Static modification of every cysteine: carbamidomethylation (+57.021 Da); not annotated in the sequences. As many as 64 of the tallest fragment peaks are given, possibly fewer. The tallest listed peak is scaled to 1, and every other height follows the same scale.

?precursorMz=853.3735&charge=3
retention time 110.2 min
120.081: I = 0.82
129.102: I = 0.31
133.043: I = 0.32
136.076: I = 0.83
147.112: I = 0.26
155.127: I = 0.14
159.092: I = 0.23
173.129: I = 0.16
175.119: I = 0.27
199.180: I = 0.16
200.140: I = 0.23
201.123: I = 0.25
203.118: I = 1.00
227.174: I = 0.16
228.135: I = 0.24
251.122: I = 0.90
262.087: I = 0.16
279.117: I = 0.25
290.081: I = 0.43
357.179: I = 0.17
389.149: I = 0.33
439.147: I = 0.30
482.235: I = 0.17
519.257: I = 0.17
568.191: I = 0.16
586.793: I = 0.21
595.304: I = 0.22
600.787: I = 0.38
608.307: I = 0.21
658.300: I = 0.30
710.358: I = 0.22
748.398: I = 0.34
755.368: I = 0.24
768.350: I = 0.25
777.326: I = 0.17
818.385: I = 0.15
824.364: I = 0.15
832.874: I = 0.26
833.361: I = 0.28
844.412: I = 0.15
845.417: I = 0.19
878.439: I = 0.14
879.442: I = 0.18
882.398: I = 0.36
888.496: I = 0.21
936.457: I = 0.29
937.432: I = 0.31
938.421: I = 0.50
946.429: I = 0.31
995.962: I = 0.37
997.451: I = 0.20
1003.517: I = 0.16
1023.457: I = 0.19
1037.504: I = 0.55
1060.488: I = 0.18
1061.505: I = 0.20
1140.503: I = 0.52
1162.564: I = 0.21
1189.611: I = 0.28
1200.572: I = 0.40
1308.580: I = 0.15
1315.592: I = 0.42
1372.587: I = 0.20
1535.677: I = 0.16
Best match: FMCEVQVEGYN[+0.9840]YTGMGNSTNKK, 0.99
PTMs: deamidation on N11
Calculated mass: 2557.0923 Da
Precursor mass error: +2.5 ppm
Explained intensity: 61%
Backbone bonds with an ion: 14 of 21
Organism: Homo sapiens
Labelled peaks:
* 251.122 = a(2)
* 136.076 = imm Y
* 120.081 = imm F
* 1037.504 = y(10)
* 1140.503 = y(20)(2+)
* 290.081 = int(CE)
* 1315.592 = y(12)
* 1200.572 = y(11)
* 600.787 = y(11)(2+)
* 995.962 = y(18)(2+)
* 882.398 = y(16)(2+)
* 748.398 = y(7)
* 389.149 = int(CEV)
* 133.043 = imm C(cam)
* 946.429 = y(17)(2+)
* 129.102 = y(1)-H2O
* 937.432 = y(17)-H2O(2+)
* 658.300 = y(12)(2+)
* 439.147 = b(3)
* 936.457 = y(9)
* 147.112 = y(1)
* 832.874 = y(15)(2+)
* 768.350 = y(14)(2+)
* 279.117 = b(2)
* 228.135 = int(VQ)
* 200.140 = int(VQ-CO)
* 879.442 = y(8)
* 1060.488 = y(19)(2+)
* 357.179 = int(EVQ)
* 519.257 = y(10)(2+)
* 262.087 = int(CE-CO)
* 568.191 = b(4)
* 1535.677 = y(14)

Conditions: The biological material was derived from Homo sapiens. Experimental condition: material: prostate tissue, FFPE radical prostatectomy; extract: whole cell protein extract, FASP digest; method: super-SILAC spike-in, SAX fractionation, Q Exactive. The protease here was trypsin. Frag. method: HCD.